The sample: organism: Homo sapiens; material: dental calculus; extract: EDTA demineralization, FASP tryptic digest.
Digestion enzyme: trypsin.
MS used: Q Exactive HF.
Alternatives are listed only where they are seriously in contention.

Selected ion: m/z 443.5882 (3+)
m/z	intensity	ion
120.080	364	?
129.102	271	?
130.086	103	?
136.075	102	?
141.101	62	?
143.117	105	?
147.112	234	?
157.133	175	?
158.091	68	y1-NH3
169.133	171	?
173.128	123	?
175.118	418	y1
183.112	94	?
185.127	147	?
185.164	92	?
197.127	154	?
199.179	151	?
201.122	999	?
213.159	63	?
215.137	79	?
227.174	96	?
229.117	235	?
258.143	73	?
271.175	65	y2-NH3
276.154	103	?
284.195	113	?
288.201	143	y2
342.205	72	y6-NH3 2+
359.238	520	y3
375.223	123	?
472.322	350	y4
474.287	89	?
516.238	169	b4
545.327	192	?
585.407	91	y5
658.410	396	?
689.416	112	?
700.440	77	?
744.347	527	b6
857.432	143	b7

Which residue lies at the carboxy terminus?
Residue: arginine (R).

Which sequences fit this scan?
ERTELDLIALR
ID confidence: 0.99
Lower-ranked matches: none in contention

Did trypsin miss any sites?
n = 1; after R2.